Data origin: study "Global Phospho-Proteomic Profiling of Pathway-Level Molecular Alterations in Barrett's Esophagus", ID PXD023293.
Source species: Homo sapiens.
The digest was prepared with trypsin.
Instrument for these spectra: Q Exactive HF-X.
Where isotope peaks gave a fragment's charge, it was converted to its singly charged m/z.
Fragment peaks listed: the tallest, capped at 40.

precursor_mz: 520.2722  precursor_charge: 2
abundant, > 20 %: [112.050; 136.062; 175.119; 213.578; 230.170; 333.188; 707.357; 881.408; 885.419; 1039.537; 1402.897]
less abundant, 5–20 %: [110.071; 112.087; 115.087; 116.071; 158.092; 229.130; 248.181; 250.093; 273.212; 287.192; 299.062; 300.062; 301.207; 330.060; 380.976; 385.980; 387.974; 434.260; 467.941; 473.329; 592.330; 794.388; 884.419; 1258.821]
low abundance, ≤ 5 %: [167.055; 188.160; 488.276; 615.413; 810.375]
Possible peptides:
- (+229.16)-GFASDSAR - about even, 55%
- (+229.16)-GFADSSAR - less likely, 15%
These differ by one swap of neighbours.
Measured neutral mass: 1038.530 Da
Fragment ions (top candidate):
175.12 y1
333.19 y3
287.19 b1
434.26 b2
592.33 b4
707.36 b5
794.39 b6
158.09 y1-NH3
229.13 y2-NH3
1039.54 p
112.09 imm(R-NH3)
230.17 cleaved tag